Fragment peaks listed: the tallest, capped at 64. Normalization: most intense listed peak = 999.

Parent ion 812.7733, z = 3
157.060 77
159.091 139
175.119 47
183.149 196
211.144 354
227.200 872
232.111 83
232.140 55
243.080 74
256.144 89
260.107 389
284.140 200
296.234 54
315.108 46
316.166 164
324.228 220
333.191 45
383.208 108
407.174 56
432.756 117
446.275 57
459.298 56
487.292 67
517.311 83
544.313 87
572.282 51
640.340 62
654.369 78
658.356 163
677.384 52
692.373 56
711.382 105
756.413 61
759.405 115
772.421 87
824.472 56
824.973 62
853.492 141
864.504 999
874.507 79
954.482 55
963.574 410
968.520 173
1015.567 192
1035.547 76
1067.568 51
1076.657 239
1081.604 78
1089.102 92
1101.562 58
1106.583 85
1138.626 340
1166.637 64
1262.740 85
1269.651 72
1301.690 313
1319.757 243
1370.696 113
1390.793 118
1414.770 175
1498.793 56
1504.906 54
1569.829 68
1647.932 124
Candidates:
1. VC[Carbamidomethyl]FPWVGSLAGWIVPIHTLQR (99%)
Chemical formula: C116H174N30O26S
Calculated monoisotopic mass: 2435.2936 Da
Protein: Transferrin 2 (Tsf2, Q9VTZ5)
Position in protein: 146-166
Order not shown by the fragments: V1-C2, P4-V6, G7-L9, P15-I16, T18-L19
Explained peaks: 159.09 (imm W); 175.12 (y(1)); 232.11 (a(2)); 260.11 (b(2)); 383.21 (internal PWV); 407.17 (b(3)); 432.76 (y(7)++); 517.31 (y(4)); 654.37 (y(5)); 677.38 (y(18)+++); 824.47 (y(15)++); 824.97 (y(15)++ isotope); 864.50 (y(7)); 963.57 (y(8)); 1015.57 (y(18)++); 1067.57 (b(19)++); 1076.66 (y(9)); 1089.10 (y(19)++); 1262.74 (y(10)); 1319.76 (y(11)); 1390.79 (y(12)); 1647.93 (y(15))

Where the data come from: The sample was sourced from Drosophila melanogaster. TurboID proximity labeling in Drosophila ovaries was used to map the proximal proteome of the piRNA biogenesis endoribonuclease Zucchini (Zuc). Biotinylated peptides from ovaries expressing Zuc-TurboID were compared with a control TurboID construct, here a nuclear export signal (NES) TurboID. Recorded for this sample: material: ovary; extract: streptavidin-enriched biotinylated peptides. Digestion was done with trypsin. Spectra were acquired by HCD fragmentation; the instrument was Orbitrap Eclipse.